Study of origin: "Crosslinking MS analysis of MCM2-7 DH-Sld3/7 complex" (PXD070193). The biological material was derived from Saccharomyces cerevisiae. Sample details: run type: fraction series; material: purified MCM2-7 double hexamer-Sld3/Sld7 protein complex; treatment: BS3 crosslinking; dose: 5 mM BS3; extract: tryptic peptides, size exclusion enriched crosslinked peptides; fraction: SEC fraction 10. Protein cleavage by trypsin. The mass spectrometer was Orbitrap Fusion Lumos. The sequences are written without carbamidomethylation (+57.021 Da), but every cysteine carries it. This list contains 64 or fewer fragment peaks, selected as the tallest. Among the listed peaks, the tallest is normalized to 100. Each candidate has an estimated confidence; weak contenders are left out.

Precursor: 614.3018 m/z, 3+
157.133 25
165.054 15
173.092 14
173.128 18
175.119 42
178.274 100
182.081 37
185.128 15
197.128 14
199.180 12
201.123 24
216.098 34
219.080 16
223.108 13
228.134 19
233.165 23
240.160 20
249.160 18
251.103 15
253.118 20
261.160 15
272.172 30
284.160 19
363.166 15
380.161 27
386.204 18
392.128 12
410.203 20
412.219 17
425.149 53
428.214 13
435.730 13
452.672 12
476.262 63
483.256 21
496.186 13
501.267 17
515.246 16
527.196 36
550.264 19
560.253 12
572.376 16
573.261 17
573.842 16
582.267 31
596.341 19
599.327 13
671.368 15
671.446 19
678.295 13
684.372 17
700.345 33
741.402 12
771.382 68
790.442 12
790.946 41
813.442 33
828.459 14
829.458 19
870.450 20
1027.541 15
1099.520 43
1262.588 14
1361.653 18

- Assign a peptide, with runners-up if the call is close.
  1) RPVMSEAVNDYVVQAY - secure, 99%

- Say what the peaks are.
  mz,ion
771.382,b7
1099.520,b10
182.081,y1
700.345,b6
253.118,y2
870.450,b8
550.264,b10 2+
1361.653,b12
363.166,y3-H2O
1262.588,b11
435.730,b8 2+

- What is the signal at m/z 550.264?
  m/z 550.264 is assigned as b10 2+, that is, the first 10 residues (RPVMSEAVND), charge 2+.

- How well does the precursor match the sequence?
  The mass error is +0.6 ppm, as the calculated m/z is 614.3015.